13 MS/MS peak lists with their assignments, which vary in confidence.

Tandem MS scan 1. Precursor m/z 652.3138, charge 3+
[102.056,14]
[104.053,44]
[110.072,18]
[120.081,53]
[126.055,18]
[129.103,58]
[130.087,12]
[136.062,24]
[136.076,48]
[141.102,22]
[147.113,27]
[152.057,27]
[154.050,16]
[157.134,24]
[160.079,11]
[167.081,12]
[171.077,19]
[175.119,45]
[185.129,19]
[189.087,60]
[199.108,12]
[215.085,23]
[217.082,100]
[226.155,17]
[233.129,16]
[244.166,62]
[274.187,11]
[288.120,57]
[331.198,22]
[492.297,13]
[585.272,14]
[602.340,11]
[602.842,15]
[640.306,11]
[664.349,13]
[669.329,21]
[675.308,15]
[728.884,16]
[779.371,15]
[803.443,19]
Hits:
1) SEAIASSRNS(+79.97)PLSMLSPK (possible, 60%)
2) SEAIASSRNSPLS(+79.97)MLSPK (unlikely, 15%)
3) SEAIAS(+79.97)SRNSPLSMLSPK (unlikely, 10%)
Localization is not certain.
Ion assignments (best match):
ion	m/z
b2	217.082
y2	244.166
a2	189.087
y1-H2O	129.103
b3	288.120
imm M	104.053
y1	147.113
y3	331.198
y2-H2O	226.155
y14-H3PO4++	728.884
imm E	102.056
y1-NH3	130.087

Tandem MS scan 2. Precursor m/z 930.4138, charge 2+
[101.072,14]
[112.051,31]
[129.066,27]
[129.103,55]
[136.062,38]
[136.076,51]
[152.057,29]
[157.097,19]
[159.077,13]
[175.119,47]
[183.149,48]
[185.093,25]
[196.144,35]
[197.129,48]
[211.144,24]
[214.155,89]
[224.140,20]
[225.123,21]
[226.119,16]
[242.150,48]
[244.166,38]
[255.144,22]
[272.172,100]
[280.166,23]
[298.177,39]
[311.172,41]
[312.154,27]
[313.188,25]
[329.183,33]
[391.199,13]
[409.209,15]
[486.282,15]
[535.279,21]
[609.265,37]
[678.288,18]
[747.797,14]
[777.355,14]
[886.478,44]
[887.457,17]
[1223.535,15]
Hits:
1) QISPLSTSGNVS(+79.97)PTS(+79.97)PK (probable, 95%)
Ion assignments:
ion	m/z
a2	214.155
y1-H2O	129.103
b2	242.150
b3-H2O	311.172
internal-ISP	298.177
y2	244.166
y5	609.265
b3	329.183
b3-NH3	312.154
y3-H3PO4	313.188
internal-ISP-H2O	280.166
b2-NH3	225.123
b2-H2O	224.140
y6-H3PO4	678.288
y12-H3PO4	1223.535
b4-NH3	409.209
y7-H3PO4	777.355
a1	101.072

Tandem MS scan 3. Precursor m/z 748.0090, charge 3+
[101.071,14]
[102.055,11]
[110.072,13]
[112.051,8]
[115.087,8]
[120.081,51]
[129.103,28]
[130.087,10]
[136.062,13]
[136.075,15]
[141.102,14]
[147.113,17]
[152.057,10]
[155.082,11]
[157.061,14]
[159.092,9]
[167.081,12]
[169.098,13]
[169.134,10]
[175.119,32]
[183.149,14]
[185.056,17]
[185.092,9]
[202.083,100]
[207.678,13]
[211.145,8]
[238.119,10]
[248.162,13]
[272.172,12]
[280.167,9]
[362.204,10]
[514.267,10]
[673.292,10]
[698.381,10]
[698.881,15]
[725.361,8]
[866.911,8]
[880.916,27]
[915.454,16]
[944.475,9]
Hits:
1) SNLPS(+79.97)VDQLRNDEQGFNTK (probable, 90%)
Ion assignments:
ion	m/z
b2	202.083
imm F	120.081
y1-H2O	129.103
b2-NH3	185.056
y1	147.113
y16-H3PO4++	915.454
imm Q	101.071
y2	248.162
imm E	102.055
y1-NH3	130.087
y3	362.204
y12++	725.361
y15-H3PO4++	866.911

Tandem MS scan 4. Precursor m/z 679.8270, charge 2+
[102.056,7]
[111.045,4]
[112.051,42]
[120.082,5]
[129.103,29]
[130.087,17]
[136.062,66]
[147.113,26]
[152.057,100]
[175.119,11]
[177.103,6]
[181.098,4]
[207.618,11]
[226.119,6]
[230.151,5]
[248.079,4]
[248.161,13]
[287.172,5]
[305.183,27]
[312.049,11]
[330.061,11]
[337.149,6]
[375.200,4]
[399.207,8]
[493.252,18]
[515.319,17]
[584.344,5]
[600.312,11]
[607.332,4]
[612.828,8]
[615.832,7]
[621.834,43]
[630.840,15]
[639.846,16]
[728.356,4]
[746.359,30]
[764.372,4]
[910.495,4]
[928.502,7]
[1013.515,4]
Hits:
1) (-17.03)-QPQRPSS(+79.97)PLGTK (probable, 90%)
2) (-17.03)-QPQRPS(+79.97)SPLGTK (unlikely, 10%)
Localization is not certain.
Ion assignments (best match):
ion	m/z
b7-H3PO4	746.359
y1-H2O	129.103
y3	305.183
y1	147.113
b4	493.252
y1-NH3	130.087
y5	515.319
prec-H3PO4++	630.840
y2	248.161
b3	337.149
y3-H2O	287.172
y2-H2O	230.151
y6-H3PO4	584.344
a2	181.098
b10-H3PO4	1013.515

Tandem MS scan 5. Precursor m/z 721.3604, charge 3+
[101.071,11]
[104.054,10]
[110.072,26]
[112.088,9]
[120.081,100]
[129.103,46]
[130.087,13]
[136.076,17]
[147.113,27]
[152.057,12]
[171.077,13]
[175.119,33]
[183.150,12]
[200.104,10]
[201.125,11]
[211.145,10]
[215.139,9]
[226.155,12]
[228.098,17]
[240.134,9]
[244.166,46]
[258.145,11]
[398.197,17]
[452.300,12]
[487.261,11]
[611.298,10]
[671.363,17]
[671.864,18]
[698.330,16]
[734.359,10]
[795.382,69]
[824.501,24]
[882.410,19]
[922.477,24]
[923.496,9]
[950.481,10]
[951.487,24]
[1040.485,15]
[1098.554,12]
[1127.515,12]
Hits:
1) RLS(+79.97)ITTLGLSGTSPSASFMR (likely, 75%)
2) RLSIT(+79.97)TLGLSGTSPSASFMR (unlikely, 10%)
3) RLSITT(+79.97)LGLSGTSPSASFMR (unlikely, 5%)
Localization is not certain.
Ion assignments (best match):
ion	m/z
imm F	120.081
y7	795.382
y1	175.119
b8	922.477
b8-H3PO4	824.501
y8	882.410
y7++	398.197
y6	698.330
y10	1040.485
b4-H3PO4	452.300
y11	1127.515
internal-LS	201.125
internal-GLS	258.145
imm M	104.054
y5	611.298
b6-H2O	734.359
imm R-NH3	112.088
internal-GLS-H2O	240.134
internal-IT	215.139

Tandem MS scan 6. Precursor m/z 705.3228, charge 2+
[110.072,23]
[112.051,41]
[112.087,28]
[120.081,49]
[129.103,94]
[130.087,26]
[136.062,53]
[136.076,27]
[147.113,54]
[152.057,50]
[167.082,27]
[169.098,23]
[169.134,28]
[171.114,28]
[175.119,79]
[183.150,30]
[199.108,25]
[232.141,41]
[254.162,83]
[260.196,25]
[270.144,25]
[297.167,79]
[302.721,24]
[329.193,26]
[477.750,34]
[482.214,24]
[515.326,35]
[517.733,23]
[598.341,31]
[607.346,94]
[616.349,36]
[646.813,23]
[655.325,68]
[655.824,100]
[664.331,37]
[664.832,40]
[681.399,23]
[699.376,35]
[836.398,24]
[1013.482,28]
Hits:
1) RPS(+79.97)LHGS(+79.97)PSALK (likely, 80%)
2) RPSLHGS(+79.97)PS(+79.97)ALK (unlikely, 10%)
Localization is not certain.
Ion assignments (best match):
ion	m/z
y1-H2O	129.103
b2	254.162
y1	147.113
y5	515.326
imm R-NH3	112.087
y1-NH3	130.087
y2	260.196
imm H	110.072

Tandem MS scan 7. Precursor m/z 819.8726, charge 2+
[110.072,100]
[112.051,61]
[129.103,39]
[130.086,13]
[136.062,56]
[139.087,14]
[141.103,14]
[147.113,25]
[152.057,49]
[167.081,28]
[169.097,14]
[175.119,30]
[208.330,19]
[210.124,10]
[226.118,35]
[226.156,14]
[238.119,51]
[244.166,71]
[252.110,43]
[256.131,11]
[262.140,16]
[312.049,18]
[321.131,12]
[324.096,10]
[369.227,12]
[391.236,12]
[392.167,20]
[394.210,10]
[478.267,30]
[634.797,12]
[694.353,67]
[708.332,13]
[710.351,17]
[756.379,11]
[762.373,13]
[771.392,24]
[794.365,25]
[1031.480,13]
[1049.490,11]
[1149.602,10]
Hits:
1) HNS(+79.97)APTTATTTTLDK (probable, 90%)
Ion assignments:
ion	m/z
imm H	110.072
b2	252.110
y1-H2O	129.103
y1	147.113
b4-H3PO4	392.167
y2	262.140
y7-NH3	762.373
y1-NH3	130.086
b3-H3PO4	321.131
y11	1149.602

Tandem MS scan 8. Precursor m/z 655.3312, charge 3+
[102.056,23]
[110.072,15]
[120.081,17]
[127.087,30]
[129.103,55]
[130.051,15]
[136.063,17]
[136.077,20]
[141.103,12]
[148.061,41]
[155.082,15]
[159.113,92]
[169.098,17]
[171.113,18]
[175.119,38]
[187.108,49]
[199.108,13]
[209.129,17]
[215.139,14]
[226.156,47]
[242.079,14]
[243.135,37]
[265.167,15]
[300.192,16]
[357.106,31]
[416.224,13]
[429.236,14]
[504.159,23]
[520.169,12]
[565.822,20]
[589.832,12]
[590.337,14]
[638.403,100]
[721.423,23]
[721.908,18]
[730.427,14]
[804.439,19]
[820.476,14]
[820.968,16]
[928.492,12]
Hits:
1) KPT(+79.97)PPISRTST(+79.97)PPVIGR (likely, 65%)
2) KPT(+79.97)PPISRTS(+79.97)TPPVIGR (unlikely, 10%)
3) KPT(+79.97)PPIS(+79.97)RTSTPPVIGR (unlikely, 5%)
4) KPT(+79.97)PPISRT(+79.97)STPPVIGR (unlikely, 5%)
Localization is not certain.
Ion assignments (best match):
ion	m/z
y6	638.403
b2	226.156
y1	175.119
y7-H3PO4	721.423
b2-NH3	209.129
y14-H3PO4++	730.427

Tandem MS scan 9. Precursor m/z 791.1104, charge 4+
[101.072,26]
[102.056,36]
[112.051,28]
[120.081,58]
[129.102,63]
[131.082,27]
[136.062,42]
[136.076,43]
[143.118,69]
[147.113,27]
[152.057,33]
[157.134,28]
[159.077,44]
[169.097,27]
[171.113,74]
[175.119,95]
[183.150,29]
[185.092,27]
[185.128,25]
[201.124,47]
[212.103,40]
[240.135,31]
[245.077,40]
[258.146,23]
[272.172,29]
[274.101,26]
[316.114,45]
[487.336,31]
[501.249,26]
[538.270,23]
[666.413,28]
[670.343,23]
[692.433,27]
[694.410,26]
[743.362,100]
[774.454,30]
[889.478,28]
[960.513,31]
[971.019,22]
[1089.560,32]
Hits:
1) VASADEAALES(+79.97)PTES(+79.97)VKQVEADSAEAIKR (possible, 55%)
2) VASADEAALES(+79.97)PT(+79.97)ESVKQVEADSAEAIKR (unlikely, 25%)
3) VASADEAALESPT(+79.97)ES(+79.97)VKQVEADSAEAIKR (unlikely, 5%)
Localization is not certain.
Ion assignments (best match):
ion	m/z
y1	175.119
b2	171.113
a2	143.118
internal-ADE	316.114
imm E	102.056
y10	1089.560
y9	960.513
b3-H2O	240.135
y4	487.336
y7	774.454
y8	889.478
imm Q	101.072
b3	258.146

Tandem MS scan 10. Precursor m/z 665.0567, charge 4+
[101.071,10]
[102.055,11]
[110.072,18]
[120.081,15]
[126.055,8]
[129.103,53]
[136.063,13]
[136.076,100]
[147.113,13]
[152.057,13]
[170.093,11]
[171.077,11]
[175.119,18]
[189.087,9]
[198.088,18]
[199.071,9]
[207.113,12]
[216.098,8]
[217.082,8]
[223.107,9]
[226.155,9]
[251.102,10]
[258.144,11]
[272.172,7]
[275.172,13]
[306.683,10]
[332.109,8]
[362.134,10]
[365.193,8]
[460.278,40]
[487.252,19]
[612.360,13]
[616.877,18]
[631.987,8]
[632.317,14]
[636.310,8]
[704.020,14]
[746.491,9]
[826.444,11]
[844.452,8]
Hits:
1) QSYASEDYENEVRS(+79.97)PPLPSRPR (possible, 40%)
2) QSYAS(+79.97)EDYENEVRSPPLPSRPR (unlikely, 15%)
Localization is not certain.
Ion assignments (best match):
ion	m/z
imm Y	136.076
y8++	460.278
b2-H2O	198.088
y1	175.119
y5	612.360
imm E	102.055
a1	101.071
y5++	306.683
b3-NH3	362.134
b2-NH3	199.071
b2	216.098
internal-SED	332.109
y2	272.172

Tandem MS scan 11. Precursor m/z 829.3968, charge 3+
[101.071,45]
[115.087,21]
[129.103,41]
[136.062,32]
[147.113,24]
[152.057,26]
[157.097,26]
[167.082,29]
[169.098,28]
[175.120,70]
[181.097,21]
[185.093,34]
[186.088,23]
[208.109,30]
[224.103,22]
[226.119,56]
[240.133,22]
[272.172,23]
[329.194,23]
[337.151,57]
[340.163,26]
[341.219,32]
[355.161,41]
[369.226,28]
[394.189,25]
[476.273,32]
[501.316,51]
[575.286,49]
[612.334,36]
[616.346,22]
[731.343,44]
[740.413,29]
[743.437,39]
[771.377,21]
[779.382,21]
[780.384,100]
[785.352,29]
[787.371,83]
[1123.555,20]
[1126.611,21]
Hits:
1) QPQPS(+79.97)STAPSTTPPSAQPAVSLEK (unlikely, 20%)
2) QPQPSS(+79.97)TAPSTTPPSAQPAVSLEK (unlikely, 20%)
3) QPQPSST(+79.97)APSTTPPSAQPAVSLEK (unlikely, 15%)
4) QPQPSSTAPSTT(+79.97)PPSAQPAVSLEK (unlikely, 15%)
Localization is not certain.
Ion assignments (best match):
ion	m/z
b3-NH3	337.151
b2	226.119
a1	101.071
y1-H2O	129.103
y7	743.437
y12++	612.334
y4	476.273
b2-H2O	208.109
y1	147.113
y11	1126.611

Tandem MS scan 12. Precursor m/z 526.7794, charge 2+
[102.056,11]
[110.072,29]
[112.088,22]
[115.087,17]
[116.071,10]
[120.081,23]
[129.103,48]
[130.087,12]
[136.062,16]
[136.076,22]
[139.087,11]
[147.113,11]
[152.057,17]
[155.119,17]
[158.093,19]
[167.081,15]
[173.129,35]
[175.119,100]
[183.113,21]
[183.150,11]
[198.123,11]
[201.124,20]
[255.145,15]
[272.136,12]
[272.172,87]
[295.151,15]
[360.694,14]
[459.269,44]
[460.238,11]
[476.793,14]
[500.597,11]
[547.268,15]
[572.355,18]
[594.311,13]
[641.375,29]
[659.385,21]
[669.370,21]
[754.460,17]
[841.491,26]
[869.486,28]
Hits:
1) LSIS(+79.97)LGINR (probable, 85%)
2) LS(+79.97)ISLGINR (unlikely, 10%)
Localization is not certain.
Ion assignments (best match):
ion	m/z
y1	175.119
y4	459.269
a2	173.129
y6-H3PO4	641.375
y8-H3PO4	841.491
imm R-NH3	112.088
b2-H2O	183.113
b2	201.124
y1-NH3	158.093
y5	572.355
y7-H3PO4	754.460
y2-NH3	272.136

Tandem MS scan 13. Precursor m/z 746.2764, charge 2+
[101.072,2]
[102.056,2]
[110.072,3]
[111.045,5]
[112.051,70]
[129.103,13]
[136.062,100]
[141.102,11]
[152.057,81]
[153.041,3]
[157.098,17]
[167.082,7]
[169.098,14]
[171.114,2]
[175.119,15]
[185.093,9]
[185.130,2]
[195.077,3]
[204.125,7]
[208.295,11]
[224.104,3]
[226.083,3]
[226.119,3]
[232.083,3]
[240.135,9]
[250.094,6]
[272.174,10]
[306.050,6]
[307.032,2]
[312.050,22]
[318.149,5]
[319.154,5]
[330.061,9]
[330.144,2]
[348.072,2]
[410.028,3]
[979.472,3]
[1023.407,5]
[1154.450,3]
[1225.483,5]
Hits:
1) APAMES(+79.97)DDEYQR (probable, 90%)
Ion assignments:
ion	m/z
y1	175.119
b2	169.098
a2	141.102
b3	240.135
y8-H3PO4	1023.407
y10-H3PO4	1225.483
y9-H3PO4	1154.450
imm E	102.056
imm Q	101.072

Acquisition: The sample was obtained from Neurospora crassa. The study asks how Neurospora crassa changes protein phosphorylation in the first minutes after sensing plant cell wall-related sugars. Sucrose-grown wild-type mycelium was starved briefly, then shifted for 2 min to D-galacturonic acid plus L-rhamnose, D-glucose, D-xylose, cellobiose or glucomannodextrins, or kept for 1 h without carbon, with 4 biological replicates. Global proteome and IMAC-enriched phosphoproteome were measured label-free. Digest: trypsin. MS used: Q Exactive.